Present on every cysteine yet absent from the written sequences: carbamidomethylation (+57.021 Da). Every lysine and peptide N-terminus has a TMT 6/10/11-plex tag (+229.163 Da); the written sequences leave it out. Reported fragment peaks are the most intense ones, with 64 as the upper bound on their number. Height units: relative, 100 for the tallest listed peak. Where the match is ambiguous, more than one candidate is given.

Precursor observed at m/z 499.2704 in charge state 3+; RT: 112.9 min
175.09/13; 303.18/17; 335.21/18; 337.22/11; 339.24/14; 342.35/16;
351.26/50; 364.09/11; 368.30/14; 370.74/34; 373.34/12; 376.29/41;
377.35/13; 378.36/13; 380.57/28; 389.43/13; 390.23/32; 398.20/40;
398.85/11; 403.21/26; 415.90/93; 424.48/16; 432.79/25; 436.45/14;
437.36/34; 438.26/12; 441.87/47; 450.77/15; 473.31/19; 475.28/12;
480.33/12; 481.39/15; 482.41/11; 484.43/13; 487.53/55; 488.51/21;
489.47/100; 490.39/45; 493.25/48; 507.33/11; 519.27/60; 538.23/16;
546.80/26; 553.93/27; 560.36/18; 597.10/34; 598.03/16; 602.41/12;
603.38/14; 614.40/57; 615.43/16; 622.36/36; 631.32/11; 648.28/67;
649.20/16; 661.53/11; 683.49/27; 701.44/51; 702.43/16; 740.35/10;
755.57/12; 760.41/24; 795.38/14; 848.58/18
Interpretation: TGLLSFEESQR (0.99)
PTMs: only the fixed ones; Formula: C62[13C]4H107N16[15N]O22; Precursor mass error: +0.8 ppm; Matched intensity: 50%; Cleavages seen: 7 of 10; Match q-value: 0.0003; Source protein: Large subunit GTPase 1 homolog (LSG1, Q9H089); Protein positions: 89-99; Observed mass: 1494.789 Da
Peak identities: 175.09 = y1, 303.18 = y2, 390.23 = y3, 519.27 = y4, 648.28 = y5, 795.38 = y6, 398.20 = y6++, 441.87 = y7++, 614.40 = b4, 701.44 = b5, 351.26 = b5++, 848.58 = b6, 489.47 = b7++, 553.93 = b8++, 661.53 = b10++, 342.35 = b5-H2O++, 415.90 = b6-H2O++, 473.31 = a3, 493.25 = precursor-H2O+++, 615.43 = b4 13C, 649.20 = y5 13C, 702.43 = b5 13C

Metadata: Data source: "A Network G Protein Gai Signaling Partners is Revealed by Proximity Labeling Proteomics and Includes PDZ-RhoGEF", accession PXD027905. The sample derives from Homo sapiens. The proteins had been digested by trypsin. Fragmentation by CID; spectra measured on Orbitrap Fusion. MS2 resolution: low (0.5 m/z tolerance).